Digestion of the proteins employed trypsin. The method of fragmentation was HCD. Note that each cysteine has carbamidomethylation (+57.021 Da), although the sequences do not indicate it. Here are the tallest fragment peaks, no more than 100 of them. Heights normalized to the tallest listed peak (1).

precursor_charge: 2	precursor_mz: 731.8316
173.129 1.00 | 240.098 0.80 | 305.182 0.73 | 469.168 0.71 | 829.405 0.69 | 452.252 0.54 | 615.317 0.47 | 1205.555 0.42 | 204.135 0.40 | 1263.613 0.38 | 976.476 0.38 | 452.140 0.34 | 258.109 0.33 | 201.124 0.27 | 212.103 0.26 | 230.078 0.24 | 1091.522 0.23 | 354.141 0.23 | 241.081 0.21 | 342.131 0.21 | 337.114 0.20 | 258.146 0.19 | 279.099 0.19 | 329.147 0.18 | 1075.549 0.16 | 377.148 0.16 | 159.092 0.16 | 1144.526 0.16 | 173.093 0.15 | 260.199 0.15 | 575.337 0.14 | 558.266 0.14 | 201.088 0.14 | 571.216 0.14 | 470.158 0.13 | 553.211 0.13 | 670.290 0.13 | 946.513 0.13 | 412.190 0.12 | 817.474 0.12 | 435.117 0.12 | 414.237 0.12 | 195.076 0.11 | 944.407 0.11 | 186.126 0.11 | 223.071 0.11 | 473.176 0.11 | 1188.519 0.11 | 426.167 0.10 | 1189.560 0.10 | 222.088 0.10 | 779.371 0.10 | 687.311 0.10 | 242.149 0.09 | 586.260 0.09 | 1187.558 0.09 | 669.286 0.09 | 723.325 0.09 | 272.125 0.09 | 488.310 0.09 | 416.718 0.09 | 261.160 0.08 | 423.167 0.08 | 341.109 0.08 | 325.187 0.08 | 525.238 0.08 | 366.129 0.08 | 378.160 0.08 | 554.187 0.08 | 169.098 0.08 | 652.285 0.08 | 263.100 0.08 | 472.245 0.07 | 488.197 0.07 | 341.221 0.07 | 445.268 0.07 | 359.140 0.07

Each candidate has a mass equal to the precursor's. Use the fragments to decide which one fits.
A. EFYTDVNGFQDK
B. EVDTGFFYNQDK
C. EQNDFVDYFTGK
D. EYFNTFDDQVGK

Option C. Matches among the b and y ions: 0 for A, 0 for B, 9 for C and 1 for D.

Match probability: 0.99
Peak annotations: 186.126 y2-18; 204.135 y2; 230.078 ND internal; 240.098 b2-18; 241.081 b2-17; 258.109 b2; 279.099 DY internal; 305.182 y3; 354.141 b3-18; 377.148 NDF internal; 412.190 YFT internal; 426.167 DYF internal; 452.252 y4; 469.168 b4-18; 470.158 b4-17; 525.238 FVDY internal; 615.317 y5; 723.325 parent-17^2; 829.405 y7; 976.476 y8; 1091.522 y9; 1187.558 y10-18; 1188.519 y10-17; 1205.555 y10